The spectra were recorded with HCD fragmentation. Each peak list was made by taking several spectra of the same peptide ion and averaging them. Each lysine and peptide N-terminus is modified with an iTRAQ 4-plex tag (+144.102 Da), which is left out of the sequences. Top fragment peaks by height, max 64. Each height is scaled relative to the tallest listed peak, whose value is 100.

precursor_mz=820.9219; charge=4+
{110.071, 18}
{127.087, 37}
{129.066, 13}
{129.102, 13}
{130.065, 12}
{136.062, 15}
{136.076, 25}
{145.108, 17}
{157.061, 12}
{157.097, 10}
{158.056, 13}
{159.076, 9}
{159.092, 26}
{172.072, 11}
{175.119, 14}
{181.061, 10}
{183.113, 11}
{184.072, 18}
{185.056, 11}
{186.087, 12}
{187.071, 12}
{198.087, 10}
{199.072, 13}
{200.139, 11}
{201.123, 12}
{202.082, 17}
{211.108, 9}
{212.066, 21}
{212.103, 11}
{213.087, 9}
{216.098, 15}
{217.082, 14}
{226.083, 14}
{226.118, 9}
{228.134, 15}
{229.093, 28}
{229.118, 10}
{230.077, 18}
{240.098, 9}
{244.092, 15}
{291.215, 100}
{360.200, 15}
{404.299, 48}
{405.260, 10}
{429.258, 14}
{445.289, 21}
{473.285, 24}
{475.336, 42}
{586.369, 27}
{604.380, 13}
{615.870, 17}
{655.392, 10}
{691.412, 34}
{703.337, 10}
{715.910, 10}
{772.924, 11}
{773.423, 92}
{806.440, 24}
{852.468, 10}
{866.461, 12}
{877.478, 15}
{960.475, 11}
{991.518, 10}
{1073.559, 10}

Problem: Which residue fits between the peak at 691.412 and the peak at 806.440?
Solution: A difference of 115.028 is observed; it matches aspartate (D), residue mass 115.027.

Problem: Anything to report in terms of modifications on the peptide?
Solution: Yes, the following: oxidation on W13.

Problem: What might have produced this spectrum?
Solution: NTILSAVKDAEDW[Oxidation]LNNNSNADSEALK
Estimated confidence: 0.99
Runners-up: -

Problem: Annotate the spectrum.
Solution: [(291.215, "y(1)"), (404.299, "y(2)"), (475.336, "y(3)"), (604.380, "y(4)"), (691.412, "y(5)"), (806.440, "y(6)"), (877.478, "y(7)"), (991.518, "y(8)"), (360.200, "b(2)"), (473.285, "b(3)"), (586.369, "b(4)"), (615.870, "b(9)^2"), (715.910, "b(11)^2"), (773.423, "b(12)^2"), (655.392, "b(5)-H2O"), (445.289, "a(3)"), (159.076, "internal SA"), (183.113, "internal LS-H2O"), (184.072, "internal NS-H2O"), (186.087, "internal NA"), (187.071, "internal DA"), (199.072, "internal SE-H2O"), (200.139, "internal LN-CO"), (201.123, "internal LS"), (202.082, "internal NS"), (217.082, "internal SE"), (228.134, "internal LN"), (229.093, "internal NN"), (159.092, "immonium W"), (145.108, "tag ion")]